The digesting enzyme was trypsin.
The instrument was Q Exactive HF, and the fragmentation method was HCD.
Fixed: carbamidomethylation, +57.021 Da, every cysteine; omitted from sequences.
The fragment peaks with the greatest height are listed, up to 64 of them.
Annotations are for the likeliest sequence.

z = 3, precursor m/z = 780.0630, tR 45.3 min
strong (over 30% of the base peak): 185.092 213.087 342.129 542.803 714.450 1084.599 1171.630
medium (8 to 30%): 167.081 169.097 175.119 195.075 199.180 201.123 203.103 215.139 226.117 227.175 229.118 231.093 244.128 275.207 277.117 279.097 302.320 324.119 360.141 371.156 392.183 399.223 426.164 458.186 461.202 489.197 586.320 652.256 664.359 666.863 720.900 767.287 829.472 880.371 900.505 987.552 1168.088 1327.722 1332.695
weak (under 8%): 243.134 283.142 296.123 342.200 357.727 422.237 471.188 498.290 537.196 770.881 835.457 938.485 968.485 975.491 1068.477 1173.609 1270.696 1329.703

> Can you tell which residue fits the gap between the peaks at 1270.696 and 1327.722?
Observed difference: 57.026. Matching residue: glycine (G). Residue mass: 57.021.

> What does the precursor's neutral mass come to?
The m/z less the proton mass (1.00728), all multiplied by 3, is 2337.167 Da.

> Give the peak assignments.
mz,ion
167.081,int. SP-H2O
185.092,int. SP
199.180,int. LL-CO
201.123,int. DL-CO
203.103,a2
213.087,b2-H2O
215.139,int. TI
226.117,int. PQ
227.175,int. LL
229.118,int. DL
231.093,b2
244.128,int. GVS
275.207,y2
277.117,int. EF
279.097,int. YD
342.129,b3-H2O
342.200,int. DLL
357.727,y6++
360.141,b3
371.156,int. PSAD
392.183,int. YDL
399.223,int. DLLG
426.164,int. FYD
489.197,b4-H2O
542.803,y10++
586.320,y11++
652.256,b5-H2O
664.359,y13++
714.450,y6
720.900,y14++
767.287,b6-H2O
829.472,y7
880.371,b7-H2O
900.505,y8
987.552,y9
1068.477,b9
1084.599,y10
1171.630,y11
1270.696,y12
1327.722,y13

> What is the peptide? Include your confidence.
ETEFYDLLGVSPSADPQTIKK
Est. probability: 99%

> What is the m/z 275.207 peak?
m/z: 275.207 | Ion: y2 | Description: the last 2 residues (KK), charge 1+

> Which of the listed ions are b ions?
b2, b3 and b9.